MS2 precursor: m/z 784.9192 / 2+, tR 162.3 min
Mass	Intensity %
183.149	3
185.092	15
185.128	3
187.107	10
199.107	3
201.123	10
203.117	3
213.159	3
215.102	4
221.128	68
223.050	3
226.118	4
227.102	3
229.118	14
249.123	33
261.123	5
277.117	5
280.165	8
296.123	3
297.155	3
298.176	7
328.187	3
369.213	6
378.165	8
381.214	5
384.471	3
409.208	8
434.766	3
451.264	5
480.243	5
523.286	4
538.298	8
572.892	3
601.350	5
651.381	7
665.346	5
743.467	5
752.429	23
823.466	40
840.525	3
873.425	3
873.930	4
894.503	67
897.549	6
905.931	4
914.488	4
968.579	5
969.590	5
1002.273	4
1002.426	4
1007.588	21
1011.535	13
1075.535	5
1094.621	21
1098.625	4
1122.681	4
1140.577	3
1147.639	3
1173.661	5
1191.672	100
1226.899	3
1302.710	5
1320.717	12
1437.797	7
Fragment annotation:
m/z 451.264: y3 +YLR
m/z 538.298: y4 +S
m/z 651.381: y5 +L
m/z 752.429: y6 +T
m/z 823.466: y7 +A
m/z 894.503: y8 +A
m/z 1007.588: y9 +I
m/z 1094.621: y10 +S
m/z 1191.672: y11 +P
m/z 1320.717: y12 +E
m/z 249.123: b2 +TF
m/z 378.165: b3 +E
m/z 1173.661: y11-H2O
m/z 1302.710: y12-H2O
m/z 221.128: a2
m/z 185.092: internal PS
m/z 185.128: internal IA
m/z 199.107: internal EP-CO
m/z 201.123: internal SI
m/z 227.102: internal EP
m/z 277.117: internal FE
m/z 280.165: internal PSI-H2O
m/z 298.176: internal PSI
m/z 369.213: internal PSIA
Rank 1: TFEPSIAATLSYLR (0.99)
Modified residues: none; Elemental formula: C72H113N17O22; Theoretical neutral mass: 1567.8246 Da; Backbone bonds with an ion: 10 of 13; Organism: Chlorobaculum tepidum; Residues whose order the peaks leave open: T1-F2, Y12-R14

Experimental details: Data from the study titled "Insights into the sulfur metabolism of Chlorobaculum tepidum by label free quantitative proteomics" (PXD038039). Organism of origin: Chlorobaculum tepidum TLS. The sample: material: whole cell lysate; time: 40 hours post incubation. enzyme=trypsin. Spectra were acquired by HCD fragmentation.